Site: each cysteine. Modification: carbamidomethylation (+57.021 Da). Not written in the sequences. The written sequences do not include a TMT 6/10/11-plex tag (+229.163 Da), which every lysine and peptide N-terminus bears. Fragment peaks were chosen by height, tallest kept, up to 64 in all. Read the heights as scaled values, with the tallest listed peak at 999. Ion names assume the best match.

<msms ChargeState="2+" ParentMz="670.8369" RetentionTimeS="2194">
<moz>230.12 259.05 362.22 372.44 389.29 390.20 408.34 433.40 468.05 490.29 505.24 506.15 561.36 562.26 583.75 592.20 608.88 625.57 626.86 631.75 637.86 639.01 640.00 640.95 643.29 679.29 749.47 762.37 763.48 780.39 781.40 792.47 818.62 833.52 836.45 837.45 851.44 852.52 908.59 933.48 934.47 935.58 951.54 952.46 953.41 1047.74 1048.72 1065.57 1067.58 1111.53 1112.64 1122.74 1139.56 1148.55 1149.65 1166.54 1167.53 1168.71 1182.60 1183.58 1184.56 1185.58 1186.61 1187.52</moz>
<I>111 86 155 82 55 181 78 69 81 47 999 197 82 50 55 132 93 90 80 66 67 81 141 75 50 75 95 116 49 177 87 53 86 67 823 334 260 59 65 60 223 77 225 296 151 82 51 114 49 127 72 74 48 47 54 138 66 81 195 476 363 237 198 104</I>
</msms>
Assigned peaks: 362.22 [a1], 389.29 [y3], 390.20 [b1], 490.29 [y4], 505.24 [b2], 506.15 [b2 M+1], 561.36 [y5], 592.20 [b3], 679.29 [b4], 749.47 [y7], 762.37 [b5-H2O], 763.48 [b5-H2O M+1], 780.39 [b5], 781.40 [b5 M+1], 833.52 [b6-H2O], 836.45 [y8], 837.45 [y8 M+1], 851.44 [b6], 852.52 [b6 M+1], 933.48 [y9-H2O], 934.47 [b7-H2O or y9-NH3], 951.54 [y9], 952.46 [b7], 953.41 [b7 M+1], 1065.57 [b8], 1148.55 [b9-H2O], 1166.54 [b9], 1167.53 [b9 M+1]
Call: CDSSTATLTR [very strong, 99%]
Share of listed intensity explained: 58%
Source protein: Uncharacterized protein (PCAL00307_LOCUS6256, A0A7S3ZQM7)
Position in protein: 316-325
Organism: Pelagomonas calceolata
Neutral mass: 1339.659 Da

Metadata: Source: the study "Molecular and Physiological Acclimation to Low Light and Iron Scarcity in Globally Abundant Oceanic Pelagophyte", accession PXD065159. The material is from Pelagomonas calceolata. The sample: strain: CCMP1756; material: cells; medium: Aquil synthetic seawater; mixed conditions: iron replete, deplete and resupply at high and low light, day and night, plus pooled reference; fraction: 10. The enzyme used for digestion was trypsin. Instrument used: LTQ Orbitrap Velos. Fragmentation used: CID. Expect fragment mass errors of up to 0.5 m/z.